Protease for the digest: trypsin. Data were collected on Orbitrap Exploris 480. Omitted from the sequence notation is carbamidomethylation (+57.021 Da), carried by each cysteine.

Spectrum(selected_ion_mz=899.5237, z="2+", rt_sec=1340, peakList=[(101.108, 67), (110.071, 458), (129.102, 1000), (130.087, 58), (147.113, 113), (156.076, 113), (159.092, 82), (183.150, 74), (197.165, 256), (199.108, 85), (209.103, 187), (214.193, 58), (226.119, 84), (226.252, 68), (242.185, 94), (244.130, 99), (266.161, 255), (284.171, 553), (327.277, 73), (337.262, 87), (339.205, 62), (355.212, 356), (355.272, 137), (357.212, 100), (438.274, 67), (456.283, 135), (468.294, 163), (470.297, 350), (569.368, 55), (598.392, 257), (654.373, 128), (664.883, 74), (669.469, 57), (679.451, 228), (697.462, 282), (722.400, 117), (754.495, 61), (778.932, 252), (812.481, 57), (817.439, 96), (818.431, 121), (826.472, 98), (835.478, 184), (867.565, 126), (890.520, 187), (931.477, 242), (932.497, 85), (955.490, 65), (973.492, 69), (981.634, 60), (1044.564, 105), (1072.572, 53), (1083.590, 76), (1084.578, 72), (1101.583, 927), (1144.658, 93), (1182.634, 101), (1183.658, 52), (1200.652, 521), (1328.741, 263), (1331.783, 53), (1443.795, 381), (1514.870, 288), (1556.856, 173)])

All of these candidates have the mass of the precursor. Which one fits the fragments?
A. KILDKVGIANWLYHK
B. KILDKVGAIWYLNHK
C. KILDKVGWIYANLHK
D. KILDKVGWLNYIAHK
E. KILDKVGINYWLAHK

Best fit: E

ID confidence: 0.99
Matched peaks:
- 101.108: a1
- 110.071: imm H
- 129.102: y1-H2O
- 130.087: y1-NH3
- 147.113: y1
- 159.092: imm W
- 209.103: int AH
- 214.193: a2
- 242.185: b2
- 244.130: int DK
- 266.161: y2-H2O
- 284.171: y2
- 327.277: a3
- 337.262: b3-H2O
- 355.212: y3
- 355.272: b3
- 357.212: int LDK
- 456.283: int LDKV
- 468.294: y4
- 470.297: b4
- 598.392: b5
- 654.373: y5
- 664.883: y11++
- 669.469: a6
- 679.451: b6-H2O
- 697.462: b6
- 722.400: y12++
- 778.932: y13++
- 817.439: y6
- 826.472: b14++
- 835.478: y14++
- 867.565: b8
- 890.520: precursor-H2O++
- 931.477: y7
- 1044.564: y8
- 1101.583: y9
- 1144.658: b10
- 1200.652: y10
- 1328.741: y11
- 1443.795: y12
- 1514.870: b13
- 1556.856: y13